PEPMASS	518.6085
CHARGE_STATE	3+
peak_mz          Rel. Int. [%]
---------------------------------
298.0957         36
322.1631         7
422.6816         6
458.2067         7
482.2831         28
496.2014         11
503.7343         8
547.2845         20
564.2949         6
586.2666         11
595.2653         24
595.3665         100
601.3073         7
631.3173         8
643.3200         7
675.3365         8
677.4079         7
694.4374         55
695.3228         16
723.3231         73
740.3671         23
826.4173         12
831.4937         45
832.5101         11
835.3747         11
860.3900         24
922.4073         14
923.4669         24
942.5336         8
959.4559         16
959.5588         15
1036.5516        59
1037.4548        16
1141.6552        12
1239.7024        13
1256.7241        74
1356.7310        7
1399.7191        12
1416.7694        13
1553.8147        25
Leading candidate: HC(+57.02)PTVQHVLVAHR
Conf.: 0.99
Chemical formula: C67H108N24O17S
Share of listed intensity explained: 68%
Backbone bonds with an ion: 8 of 12
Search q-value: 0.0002
From protein: Acetyl-coenzyme A synthetase 2-like, mitochondrial (ACSS1, Q9NUB1)
Species: Homo sapiens
Peak labels:
- y4, 482.2831
- y5, 595.3665
- y6, 694.4374
- y7, 831.4937
- y8, 959.5588
- y11, 1256.7241
- y12, 1416.7694
- b2, 298.0957
- b4, 496.2014
- b5, 595.2653
- b6, 723.3231
- b7, 860.3900
- b8, 959.4559
- y6-NH3, 677.4079
- y8-NH3, 942.5336
- y10-H2O, 1141.6552
- y11-NH3, 1239.7024
- y12-NH3, 1399.7191
- precursor, 1553.8147
- int C(+57.02)PTV, 458.2067

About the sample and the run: The sample was sourced from Homo sapiens. Protein digestion was performed with trypsin. Instrument for these spectra: timsTOF Pro. Fragments with a clear isotope pattern were recalculated as singly charged ions.